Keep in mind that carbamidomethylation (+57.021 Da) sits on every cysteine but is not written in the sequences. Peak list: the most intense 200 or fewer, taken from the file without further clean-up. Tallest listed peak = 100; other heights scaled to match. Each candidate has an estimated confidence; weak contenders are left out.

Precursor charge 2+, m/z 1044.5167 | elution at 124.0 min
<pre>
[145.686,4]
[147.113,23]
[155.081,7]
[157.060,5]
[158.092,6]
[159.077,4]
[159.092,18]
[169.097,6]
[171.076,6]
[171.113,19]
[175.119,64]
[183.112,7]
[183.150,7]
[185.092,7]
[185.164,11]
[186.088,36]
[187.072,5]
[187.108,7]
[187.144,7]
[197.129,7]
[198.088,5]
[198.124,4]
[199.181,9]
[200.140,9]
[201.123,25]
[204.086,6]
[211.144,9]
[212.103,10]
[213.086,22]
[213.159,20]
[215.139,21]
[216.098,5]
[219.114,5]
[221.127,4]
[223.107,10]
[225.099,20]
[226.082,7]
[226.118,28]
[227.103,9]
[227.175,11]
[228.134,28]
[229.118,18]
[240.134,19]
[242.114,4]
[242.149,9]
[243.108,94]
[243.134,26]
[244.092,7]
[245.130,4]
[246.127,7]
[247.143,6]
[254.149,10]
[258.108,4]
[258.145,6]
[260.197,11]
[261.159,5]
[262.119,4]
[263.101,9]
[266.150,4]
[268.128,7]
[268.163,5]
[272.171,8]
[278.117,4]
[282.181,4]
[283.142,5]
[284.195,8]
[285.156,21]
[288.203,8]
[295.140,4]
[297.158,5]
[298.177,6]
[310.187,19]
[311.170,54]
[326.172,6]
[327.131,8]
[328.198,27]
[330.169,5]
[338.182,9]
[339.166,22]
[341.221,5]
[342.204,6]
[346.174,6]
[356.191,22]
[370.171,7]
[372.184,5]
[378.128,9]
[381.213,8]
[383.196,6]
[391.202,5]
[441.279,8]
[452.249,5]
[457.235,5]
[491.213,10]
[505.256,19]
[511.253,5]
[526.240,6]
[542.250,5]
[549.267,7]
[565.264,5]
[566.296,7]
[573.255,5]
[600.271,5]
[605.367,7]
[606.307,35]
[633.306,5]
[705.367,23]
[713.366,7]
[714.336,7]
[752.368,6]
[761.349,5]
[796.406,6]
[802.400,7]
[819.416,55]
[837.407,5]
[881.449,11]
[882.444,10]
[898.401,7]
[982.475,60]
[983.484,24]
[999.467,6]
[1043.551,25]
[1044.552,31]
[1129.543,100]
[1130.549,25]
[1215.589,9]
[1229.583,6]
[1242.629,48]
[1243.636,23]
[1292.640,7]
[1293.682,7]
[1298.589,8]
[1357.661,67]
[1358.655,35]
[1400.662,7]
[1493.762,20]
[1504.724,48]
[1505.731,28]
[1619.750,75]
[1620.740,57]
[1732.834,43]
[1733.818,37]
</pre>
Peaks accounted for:
y9: 1129.543
b3: 243.108
y13: 1619.750
y11: 1357.661
y1: 175.119
y8: 982.475
y13 iso1: 1620.740
y7: 819.416
y10: 1242.629
y12: 1504.724
y14: 1732.834
b2: 186.088
y5: 606.307
y11 iso1: 1358.655
y12 iso1: 1505.731
a4: 328.198
y9 iso1: 1130.549
internal-VT: 201.123
y8 iso1: 983.484
y10 iso1: 1243.636
y6: 705.367
b4: 356.191
b4-NH3: 339.166
internal-NGL: 285.156
b3-H2O: 225.099
y4: 505.256
internal-VTG-H2O: 240.134
internal-GL: 171.113
internal-LD: 229.118
internal-LL: 227.175
internal-LDFD: 491.213
internal-DF: 263.101
b4-H2O: 338.182
internal-DFD: 378.128
internal-LL-CO: 199.181
internal-GLL: 284.195
y2: 288.203
b6-H2O: 566.296
b7-H2O: 713.366
b3-NH3: 226.082
internal-VT-H2O: 183.112
internal-LLD: 342.204
a2: 158.092
internal-VTG: 258.145
b5-NH3: 452.249
internal-IF: 261.159
internal-TG: 159.077
Candidate sequences: {"ANGLLDFDIFYNVTGCLR": "98%"}
PTMs: only the fixed ones; Formula: C94H142N24O28S; Calculated mass: 2087.0146 Da; Precursor mass error: +2.0 ppm; Intensity explained: 59%; Bond coverage: 15 of 17; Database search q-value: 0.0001; From protein: Plakophilin-2 (PKP2, Q99959); Organism: Homo sapiens; Neutral mass: 2087.019 Da; Residues the ladder does not order: A1-N2, G15-C16

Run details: Source organism: Homo sapiens. The sample: strain: VM-CUB-1; material: cultured cells; genotype: empty vector control; health: urothelial carcinoma; medium: DMEM GlutaMAX with 10% fetal calf serum. Proteolysis was carried out with trypsin. The mass spectrometer used was Q Exactive, with HCD as the fragmentation method.